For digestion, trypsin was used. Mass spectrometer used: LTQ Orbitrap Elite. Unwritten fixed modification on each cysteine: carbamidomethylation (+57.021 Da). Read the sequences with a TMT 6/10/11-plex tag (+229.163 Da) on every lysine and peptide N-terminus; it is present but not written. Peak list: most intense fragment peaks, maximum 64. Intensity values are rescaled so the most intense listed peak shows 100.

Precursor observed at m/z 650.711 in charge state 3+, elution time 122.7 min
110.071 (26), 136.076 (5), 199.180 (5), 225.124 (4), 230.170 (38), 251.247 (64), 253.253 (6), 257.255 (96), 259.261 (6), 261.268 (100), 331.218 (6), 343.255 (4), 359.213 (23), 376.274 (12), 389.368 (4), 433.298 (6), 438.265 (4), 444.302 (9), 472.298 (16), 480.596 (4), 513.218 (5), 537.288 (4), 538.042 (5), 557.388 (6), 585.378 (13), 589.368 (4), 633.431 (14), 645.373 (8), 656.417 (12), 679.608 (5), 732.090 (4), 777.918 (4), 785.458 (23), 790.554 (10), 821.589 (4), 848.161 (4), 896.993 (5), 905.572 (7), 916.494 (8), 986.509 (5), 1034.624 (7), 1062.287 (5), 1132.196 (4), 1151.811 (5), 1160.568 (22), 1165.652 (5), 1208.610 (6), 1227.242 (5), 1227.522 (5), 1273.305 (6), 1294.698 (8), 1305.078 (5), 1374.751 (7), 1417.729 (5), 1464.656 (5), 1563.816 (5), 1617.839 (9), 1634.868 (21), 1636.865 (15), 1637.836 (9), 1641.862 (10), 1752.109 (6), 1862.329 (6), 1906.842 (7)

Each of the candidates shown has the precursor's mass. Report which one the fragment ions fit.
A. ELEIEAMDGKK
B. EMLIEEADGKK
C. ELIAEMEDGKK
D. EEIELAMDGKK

Select C (ELIAEMEDGKK). The number of matched b and y ions is 6 for A, 5 for B, 13 for C and 5 for D.

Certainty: confident, 99%
Peak annotations: 230.170 [tag ion], 331.218 [a1+], 359.213 [b1+], 376.274 [y1+], 444.302 [a2+], 472.298 [b2+], 557.388 [a3+], 585.378 [b3+], 656.417 [b4+], 785.458 [b5+], 790.554 [y3+], 905.572 [y4+], 916.494 [b6+], 1034.624 [y5+], 1160.568 [b8+], 1165.652 [y6+], 1294.698 [y7+]